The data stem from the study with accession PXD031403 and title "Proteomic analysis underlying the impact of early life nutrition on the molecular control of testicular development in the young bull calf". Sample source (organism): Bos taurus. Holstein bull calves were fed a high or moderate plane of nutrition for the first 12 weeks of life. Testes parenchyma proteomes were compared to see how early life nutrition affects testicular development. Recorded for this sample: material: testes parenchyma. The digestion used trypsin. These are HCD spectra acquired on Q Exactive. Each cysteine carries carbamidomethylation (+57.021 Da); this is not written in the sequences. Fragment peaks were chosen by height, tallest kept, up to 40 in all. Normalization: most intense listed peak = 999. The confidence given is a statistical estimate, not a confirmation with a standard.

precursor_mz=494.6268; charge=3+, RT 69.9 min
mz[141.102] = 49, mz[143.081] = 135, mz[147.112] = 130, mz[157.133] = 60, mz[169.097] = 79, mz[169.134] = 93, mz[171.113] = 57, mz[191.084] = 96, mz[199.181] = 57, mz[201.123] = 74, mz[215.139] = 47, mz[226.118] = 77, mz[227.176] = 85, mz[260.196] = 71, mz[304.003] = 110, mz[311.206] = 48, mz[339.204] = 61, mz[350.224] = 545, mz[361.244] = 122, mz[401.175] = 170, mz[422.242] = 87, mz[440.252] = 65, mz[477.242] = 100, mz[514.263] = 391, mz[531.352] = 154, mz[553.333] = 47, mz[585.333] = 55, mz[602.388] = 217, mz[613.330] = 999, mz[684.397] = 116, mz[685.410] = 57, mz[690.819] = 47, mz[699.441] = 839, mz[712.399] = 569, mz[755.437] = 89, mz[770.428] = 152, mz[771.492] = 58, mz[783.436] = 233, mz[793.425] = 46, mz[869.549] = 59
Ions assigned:
| m/z | ion |
|---|---|
| 141.102 | int. AP-CO |
| 147.112 | y1+ |
| 169.097 | int. AP |
| 171.113 | int. VA |
| 215.139 | int. IT |
| 226.118 | int. PAG |
| 260.196 | y2+ |
| 339.204 | int. VAPA |
| 350.224 | y7++ |
| 361.244 | y3+ |
| 401.175 | b3+ |
| 440.252 | int. PAGIT |
| 514.263 | b4+ |
| 531.352 | y5+ |
| 553.333 | int. PAGITL |
| 585.333 | a5+ |
| 602.388 | y6+ |
| 613.330 | b5+ |
| 699.441 | y7+ |
| 712.399 | b6+ |
| 755.437 | a7+ |
| 783.436 | b7+ |
| 869.549 | y9+ |
Likeliest peptide: REDLVVAPAGITLK
Probability correct: 0.99
Elemental formula: C66H116N18O20; Precursor mass error: -1.9 ppm; Backbone bonds with an ion: 10 of 13; Protein match: Inosine-5'-monophosphate dehydrogenase 2 (IMPDH2, Q3SWY3); Protein positions: 182-195; Organism: Bos taurus; Neutral mass: 1480.859 Da; Order taken from the database: R1-D3, G10-I11